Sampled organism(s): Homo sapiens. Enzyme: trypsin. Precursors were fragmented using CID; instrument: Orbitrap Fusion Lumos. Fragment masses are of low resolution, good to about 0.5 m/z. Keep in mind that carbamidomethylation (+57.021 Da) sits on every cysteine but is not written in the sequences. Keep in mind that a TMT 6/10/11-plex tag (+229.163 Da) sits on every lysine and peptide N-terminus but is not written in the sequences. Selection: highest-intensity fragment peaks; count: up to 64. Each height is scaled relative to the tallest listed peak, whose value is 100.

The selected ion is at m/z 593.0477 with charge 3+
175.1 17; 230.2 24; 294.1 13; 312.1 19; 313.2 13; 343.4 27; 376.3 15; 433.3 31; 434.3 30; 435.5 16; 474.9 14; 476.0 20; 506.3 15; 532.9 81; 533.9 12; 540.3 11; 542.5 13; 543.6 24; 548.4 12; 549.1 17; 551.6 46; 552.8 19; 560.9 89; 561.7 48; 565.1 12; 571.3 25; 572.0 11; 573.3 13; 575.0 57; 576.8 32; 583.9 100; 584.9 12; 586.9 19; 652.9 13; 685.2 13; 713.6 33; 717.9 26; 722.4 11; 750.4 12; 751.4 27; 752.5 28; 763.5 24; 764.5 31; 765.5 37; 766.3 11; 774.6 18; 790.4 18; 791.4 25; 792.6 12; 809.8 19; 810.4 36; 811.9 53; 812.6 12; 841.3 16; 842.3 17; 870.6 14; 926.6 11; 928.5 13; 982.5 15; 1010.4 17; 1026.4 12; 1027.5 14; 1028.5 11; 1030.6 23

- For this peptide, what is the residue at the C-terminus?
  K, lysine.

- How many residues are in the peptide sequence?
  9 residues long.

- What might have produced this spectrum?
  IIQEPPHKK (prob. 0.95)

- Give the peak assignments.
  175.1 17 [?]; 230.2 24 [?]; 294.1 13 [?]; 312.1 19 [?]; 313.2 13 [?]; 343.4 27 [b1]; 376.3 15 [y1]; 433.3 31 [?]; 434.3 30 [?]; 435.5 16 [?]; 474.9 14 [?]; 476.0 20 [?]; 506.3 15 [?]; 532.9 81 [y5^2+]; 533.9 12 [?]; 540.3 11 [?]; 542.5 13 [?]; 543.6 24 [?]; 548.4 12 [?]; 549.1 17 [?]; 551.6 46 [?]; 552.8 19 [?]; 560.9 89 [?]; 561.7 48 [?]; 565.1 12 [?]; 571.3 25 [?]; 572.0 11 [?]; 573.3 13 [?]; 575.0 57 [?]; 576.8 32 [?]; 583.9 100 [?]; 584.9 12 [?]; 586.9 19 [?]; 652.9 13 [?]; 685.2 13 [?]; 713.6 33 [b4]; 717.9 26 [y8^2+]; 722.4 11 [?]; 750.4 12 [?]; 751.4 27 [?]; 752.5 28 [?]; 763.5 24 [?]; 764.5 31 [?]; 765.5 37 [?]; 766.3 11 [?]; 774.6 18 [?]; 790.4 18 [?]; 791.4 25 [?]; 792.6 12 [?]; 809.8 19 [?]; 810.4 36 [b5]; 811.9 53 [?]; 812.6 12 [?]; 841.3 16 [?]; 842.3 17 [?]; 870.6 14 [y3]; 926.6 11 [?]; 928.5 13 [?]; 982.5 15 [?]; 1010.4 17 [?]; 1026.4 12 [?]; 1027.5 14 [?]; 1028.5 11 [?]; 1030.6 23 [?]

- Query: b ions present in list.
  b1, b4 and b5.

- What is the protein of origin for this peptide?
  Transcription elongation regulator 1 (TCERG1, O14776), residues 571 to 579.

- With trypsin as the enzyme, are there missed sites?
  The count is 1, after K8.